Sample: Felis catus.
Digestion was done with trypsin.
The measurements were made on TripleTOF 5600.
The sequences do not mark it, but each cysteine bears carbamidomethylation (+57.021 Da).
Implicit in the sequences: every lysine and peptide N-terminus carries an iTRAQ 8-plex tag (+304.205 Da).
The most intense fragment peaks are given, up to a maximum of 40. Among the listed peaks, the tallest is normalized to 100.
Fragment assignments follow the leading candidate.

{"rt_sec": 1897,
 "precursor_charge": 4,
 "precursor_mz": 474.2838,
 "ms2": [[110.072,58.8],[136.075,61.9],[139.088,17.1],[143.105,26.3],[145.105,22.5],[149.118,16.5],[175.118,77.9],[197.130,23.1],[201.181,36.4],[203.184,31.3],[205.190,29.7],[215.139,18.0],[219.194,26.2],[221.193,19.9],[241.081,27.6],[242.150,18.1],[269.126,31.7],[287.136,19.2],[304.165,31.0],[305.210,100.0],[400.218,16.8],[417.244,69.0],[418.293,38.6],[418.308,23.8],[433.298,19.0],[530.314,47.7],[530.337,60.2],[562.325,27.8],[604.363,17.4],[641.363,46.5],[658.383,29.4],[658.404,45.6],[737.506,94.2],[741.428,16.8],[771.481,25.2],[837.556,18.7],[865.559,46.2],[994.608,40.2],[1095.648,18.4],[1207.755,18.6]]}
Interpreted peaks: 175.118: y(1), 242.150: internal LQ, 287.136: y(2)-NH3, 304.165: y(2), 305.210: cleaved tag, 400.218: y(3)-NH3, 417.244: y(3), 530.337: y(4), 562.325: b(4)(2+), 641.363: y(5)-NH3, 658.383: y(5), 737.506: b(1), 771.481: y(6), 865.559: b(2), 994.608: b(3)
Hits: {"KQEELQLLER": "firm, 99%"}
Formula: C69[13C]14H144N22[15N]2O25; Monoisotopic mass: 1893.1145 Da; Explained intensity: 50%; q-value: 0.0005; From protein: Plectin (PYGM, A0ABI7VTX6); Species: Felis catus